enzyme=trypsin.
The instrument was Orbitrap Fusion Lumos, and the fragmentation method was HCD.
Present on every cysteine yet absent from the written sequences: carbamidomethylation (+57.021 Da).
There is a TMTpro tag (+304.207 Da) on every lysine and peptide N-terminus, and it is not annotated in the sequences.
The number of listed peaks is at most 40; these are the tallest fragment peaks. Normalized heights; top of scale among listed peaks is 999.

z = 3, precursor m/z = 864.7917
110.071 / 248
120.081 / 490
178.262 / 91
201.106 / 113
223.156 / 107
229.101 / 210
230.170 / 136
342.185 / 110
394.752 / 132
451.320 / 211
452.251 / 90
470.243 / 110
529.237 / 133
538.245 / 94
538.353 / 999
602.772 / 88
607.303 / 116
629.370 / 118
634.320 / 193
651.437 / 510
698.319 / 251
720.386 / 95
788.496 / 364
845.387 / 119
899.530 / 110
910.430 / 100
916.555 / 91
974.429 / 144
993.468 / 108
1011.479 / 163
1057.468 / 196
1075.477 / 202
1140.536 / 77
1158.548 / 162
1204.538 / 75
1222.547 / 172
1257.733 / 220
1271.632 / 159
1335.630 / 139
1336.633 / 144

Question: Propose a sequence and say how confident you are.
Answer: M[Oxidation]MDFETFLPMLQHISK
Chance of being right: 95%
Not ruled out: MM[Oxidation]DFETFLPMLQHISK (prob. 5%)
Too few site-determining ions to place the modification firmly.

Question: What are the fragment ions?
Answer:
451.320 → y1
538.353 → y2
651.437 → y3
788.496 → y4
394.752 → y4++
916.555 → y5
1257.733 → y8
629.370 → y8++
452.251 → b1
698.319 → b3
845.387 → b4
974.429 → b5
1075.477 → b6
1222.547 → b7
1335.630 → b8
899.530 → y5-NH3
634.320 → b3-CH4SO
910.430 → b5-CH4SO
1011.479 → b6-CH4SO
1057.468 → b6-H2O
1158.548 → b7-CH4SO
1204.538 → b7-H2O
1271.632 → b8-CH4SO
201.106 → internal-PM-CO
229.101 → internal-PM
342.185 → internal-LPM
470.243 → internal-PMLQ
607.303 → internal-PMLQH
720.386 → internal-PMLQHI
110.071 → Imm-H
120.081 → Imm-F
1336.633 → b8 iso1

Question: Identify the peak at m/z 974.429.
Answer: The peak at m/z 974.429 comes from b5, that is, the first 5 residues (MMDFE), charge 1+.

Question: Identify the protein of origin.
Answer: Myosin light chain 3 (Myl3, P09542), residues 117 to 132.

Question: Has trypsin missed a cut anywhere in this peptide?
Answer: Missed cleavages: none.

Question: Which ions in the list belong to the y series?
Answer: y1, y2, y3, y4, y5 and y8.